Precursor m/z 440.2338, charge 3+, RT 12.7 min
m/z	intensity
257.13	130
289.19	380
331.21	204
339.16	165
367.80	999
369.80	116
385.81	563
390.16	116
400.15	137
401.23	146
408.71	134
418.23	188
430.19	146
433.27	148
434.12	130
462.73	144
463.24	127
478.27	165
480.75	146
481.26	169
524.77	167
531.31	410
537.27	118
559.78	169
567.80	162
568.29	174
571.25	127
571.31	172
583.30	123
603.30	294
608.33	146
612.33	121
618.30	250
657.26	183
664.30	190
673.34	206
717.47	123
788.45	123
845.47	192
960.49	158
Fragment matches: y3 +AAK at 289.19, y4 +E at 418.23, y5 +I at 531.31, y7 +KE at 788.45, y8 +G at 845.47, y9 +N[Deamidated] at 960.49, y9^2+ at 480.75, y12^2+ +ASS at 603.30
ID: IASSN[Deamidated]GKEIEAAK
Confidence in the match: confident, 98%
PTMs: deamidation on N5 | Formula: C55H95N15O22 | Theoretical neutral mass: 1317.6776 Da | Matched intensity: 23% | Observed mass: 1317.680 Da | Residues the ladder does not order: A2-S4, K7-E8, A11-K13

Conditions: Organism(s): Brucella abortus. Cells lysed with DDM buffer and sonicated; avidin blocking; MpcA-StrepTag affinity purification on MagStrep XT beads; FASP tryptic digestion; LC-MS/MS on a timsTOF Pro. Sample conditions: material: cell lysate; extract: Strep-tag affinity pull-down of MpcA (MagStrep XT beads). The peptides come from proteins digested with trypsin. These spectra were measured on timsTOF Pro.